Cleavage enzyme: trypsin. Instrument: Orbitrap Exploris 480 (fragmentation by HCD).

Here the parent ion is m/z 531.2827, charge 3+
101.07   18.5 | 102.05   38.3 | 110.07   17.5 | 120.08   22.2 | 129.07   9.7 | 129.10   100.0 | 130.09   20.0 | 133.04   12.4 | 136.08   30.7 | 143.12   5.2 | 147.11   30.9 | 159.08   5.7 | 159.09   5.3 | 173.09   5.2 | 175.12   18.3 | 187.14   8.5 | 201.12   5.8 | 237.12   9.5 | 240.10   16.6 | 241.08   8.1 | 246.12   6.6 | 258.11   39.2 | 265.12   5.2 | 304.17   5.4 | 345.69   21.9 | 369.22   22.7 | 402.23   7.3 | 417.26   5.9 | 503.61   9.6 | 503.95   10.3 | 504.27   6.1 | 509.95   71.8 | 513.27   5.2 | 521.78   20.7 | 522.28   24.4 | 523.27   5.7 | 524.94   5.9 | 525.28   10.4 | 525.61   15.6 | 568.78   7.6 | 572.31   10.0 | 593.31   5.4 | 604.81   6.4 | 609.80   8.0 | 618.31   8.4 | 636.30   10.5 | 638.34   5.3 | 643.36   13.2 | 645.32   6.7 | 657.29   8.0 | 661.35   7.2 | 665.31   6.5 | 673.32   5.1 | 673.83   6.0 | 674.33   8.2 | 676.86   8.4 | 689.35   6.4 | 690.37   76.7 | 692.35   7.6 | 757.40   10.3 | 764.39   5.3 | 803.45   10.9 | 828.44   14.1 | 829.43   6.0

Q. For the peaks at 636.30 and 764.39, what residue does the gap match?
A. Gap of 128.09 observed, consistent with residue mass 128.09 for lysine (K).

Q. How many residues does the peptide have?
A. A total of 13 residues.

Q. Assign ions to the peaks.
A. y(1) +K 147.11; y(5) 636.30; y(6) +K 764.39; b(2) +FR 304.17; b(3) +L 417.26; b(5) +PE 643.36; b(6) +N 757.40; b(7) +A 828.44; b(10)^2 +KM[+15.9949]D 609.80; b(11)^2 +Q 673.83; y(1)-H2O 129.10; y(1)-NH3 130.09; b(11)-NH3^2 665.31; p-CH4SO^3 509.95; p-H2O^3 525.28; p-NH3^3 525.61; imm(Q) 101.07; imm(E) 102.05; imm(F) 120.08; b(11)^2 13C 674.33

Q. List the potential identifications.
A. FRLPENAKM[+15.9949]DQVK
Probability correct: 90%
Other candidates: nothing close

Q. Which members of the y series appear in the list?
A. y1, y5 and y6.

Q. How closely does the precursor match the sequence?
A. The calculated m/z equals 531.2802; accordingly, the error equals +4.7 ppm.

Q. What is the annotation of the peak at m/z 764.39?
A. It is y(6) at m/z 764.39: the last 6 residues (KMDQVK), charge 1+.